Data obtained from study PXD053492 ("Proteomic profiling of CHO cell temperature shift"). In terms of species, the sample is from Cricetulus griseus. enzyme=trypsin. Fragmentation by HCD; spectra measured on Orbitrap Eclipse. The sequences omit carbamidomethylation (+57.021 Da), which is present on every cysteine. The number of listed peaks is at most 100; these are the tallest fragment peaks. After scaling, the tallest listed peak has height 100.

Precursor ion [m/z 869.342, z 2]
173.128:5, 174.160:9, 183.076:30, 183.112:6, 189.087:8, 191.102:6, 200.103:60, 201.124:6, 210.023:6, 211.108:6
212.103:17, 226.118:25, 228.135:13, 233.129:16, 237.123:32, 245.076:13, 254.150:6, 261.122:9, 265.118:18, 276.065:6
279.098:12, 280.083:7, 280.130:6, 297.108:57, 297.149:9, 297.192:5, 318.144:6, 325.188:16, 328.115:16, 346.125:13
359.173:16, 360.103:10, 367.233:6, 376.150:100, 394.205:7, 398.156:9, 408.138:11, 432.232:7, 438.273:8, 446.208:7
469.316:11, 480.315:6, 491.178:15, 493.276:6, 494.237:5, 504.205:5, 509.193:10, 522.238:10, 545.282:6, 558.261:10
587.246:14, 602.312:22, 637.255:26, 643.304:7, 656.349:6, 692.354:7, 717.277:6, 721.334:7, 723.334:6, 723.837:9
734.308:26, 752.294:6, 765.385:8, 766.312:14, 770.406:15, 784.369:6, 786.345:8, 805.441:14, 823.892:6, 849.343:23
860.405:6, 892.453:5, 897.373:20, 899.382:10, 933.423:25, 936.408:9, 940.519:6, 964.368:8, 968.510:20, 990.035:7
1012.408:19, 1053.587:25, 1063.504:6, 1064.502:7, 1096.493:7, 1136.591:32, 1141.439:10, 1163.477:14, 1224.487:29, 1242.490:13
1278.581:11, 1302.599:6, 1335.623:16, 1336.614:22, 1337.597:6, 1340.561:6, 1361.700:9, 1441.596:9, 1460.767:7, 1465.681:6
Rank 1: AQPYDPNFYDETYD
Confidence: 80%
Lower-ranked matches: none
Precursor neutral mass: 1736.669 Da
Identified fragments:
ion	m/z
b2	200.103
y2	297.108
b2-NH3	183.076
b8	933.423
y2-H2O	279.098
y4-H2O	509.193
y3	398.156
b12	1441.596
b7	786.345
b9	1096.493
b11	1340.561
b3-NH3	280.130